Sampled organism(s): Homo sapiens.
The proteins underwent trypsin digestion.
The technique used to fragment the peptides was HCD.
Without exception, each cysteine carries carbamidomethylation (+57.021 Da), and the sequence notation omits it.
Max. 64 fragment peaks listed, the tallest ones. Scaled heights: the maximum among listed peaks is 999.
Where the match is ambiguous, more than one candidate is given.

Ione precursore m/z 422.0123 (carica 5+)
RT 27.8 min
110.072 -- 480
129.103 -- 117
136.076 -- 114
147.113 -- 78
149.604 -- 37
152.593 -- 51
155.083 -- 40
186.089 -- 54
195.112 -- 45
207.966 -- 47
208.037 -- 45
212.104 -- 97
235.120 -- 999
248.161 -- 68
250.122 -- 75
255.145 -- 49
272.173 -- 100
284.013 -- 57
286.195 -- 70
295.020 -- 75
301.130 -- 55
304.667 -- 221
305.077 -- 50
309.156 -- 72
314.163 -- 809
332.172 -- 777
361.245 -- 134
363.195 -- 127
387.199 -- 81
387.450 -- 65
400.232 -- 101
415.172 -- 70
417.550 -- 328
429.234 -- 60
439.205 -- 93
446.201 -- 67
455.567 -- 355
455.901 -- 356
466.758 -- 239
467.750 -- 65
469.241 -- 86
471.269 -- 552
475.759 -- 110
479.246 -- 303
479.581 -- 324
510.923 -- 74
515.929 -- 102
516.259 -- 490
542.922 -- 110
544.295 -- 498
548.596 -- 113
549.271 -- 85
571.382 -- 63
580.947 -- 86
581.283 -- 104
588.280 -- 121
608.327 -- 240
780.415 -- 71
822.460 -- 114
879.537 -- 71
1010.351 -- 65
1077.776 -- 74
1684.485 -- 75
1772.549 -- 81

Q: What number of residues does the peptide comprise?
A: It has 18 residues.

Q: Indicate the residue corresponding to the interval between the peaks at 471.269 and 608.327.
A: The gap equals 137.058 and corresponds to histidine (H), which has a residue mass of 137.059.

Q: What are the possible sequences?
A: HPPPNQANYHQTLHAQPR
P(correct): 99%

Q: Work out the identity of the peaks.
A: 110.072 imm(H); 136.076 imm(Y); 186.089 internal-AN; 195.112 internal-PP; 212.104 internal-PN; 235.120 b2+; 255.145 y2-NH3+; 272.173 y2+; 301.130 internal-YH; 304.667 y5++; 309.156 internal-PPN; 314.163 b3-H2O+; 332.172 b3+; 363.195 y9+++; 400.232 y3+; 415.172 internal-NYH; 417.550 y10+++; 455.567 y11+++; 455.901 y11+++ isotope; 466.758 y8-H2O++; 471.269 y4+; 475.759 y8++; 479.246 y12+++; 479.581 y12+++ isotope; 544.295 y9++; 608.327 y5+; 822.460 y7+

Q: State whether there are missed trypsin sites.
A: No.